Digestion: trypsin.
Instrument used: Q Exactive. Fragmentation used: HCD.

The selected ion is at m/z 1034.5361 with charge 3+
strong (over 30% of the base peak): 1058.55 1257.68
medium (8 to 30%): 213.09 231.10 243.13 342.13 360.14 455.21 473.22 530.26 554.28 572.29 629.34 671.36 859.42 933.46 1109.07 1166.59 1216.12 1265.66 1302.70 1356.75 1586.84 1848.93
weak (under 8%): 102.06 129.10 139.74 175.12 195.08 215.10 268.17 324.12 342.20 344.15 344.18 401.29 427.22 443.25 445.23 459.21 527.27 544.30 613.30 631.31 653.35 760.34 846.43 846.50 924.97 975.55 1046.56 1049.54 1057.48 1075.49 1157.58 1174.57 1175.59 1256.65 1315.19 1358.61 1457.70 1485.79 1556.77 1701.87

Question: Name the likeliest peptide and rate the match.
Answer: ETELVVVDTPGIFDTEVPNAETSKEIIR
Match probability: 0.99
Alternatives: none close

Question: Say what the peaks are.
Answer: 1257.68 y11, 1058.55 y19++, 360.14 b3, 342.13 b3-H2O, 473.22 b4, 572.29 b5, 1265.66 y23++, 1109.07 y20++, 455.21 b4-H2O, 1216.12 y22++, 554.28 b5-H2O, 1356.75 y12, 1586.84 y14, 671.36 b6, 1166.59 y21++, 530.26 internal-PGIFD, 1848.93 y16, 213.09 b2-H2O, 243.13 internal-EL, 231.10 b2, 629.34 y11++, 653.35 b6-H2O, 1701.87 y15, 175.12 y1, 1485.79 y13, 544.30 a5, 344.18 internal-TEL, 102.06 a1, 427.22 internal-TEVP, 846.50 y7, 1315.19 y24++, 975.55 y8, 215.10 internal-VD, 443.25 internal-TELV, 268.17 internal-PGI, 1157.58 y21-H2O++, 445.23 a4, 924.97 y16++, 342.20 internal-ELV, 1049.54 y19-H2O++, 1256.65 y23-H2O++, 631.31 internal-PGIFDT, 401.29 y3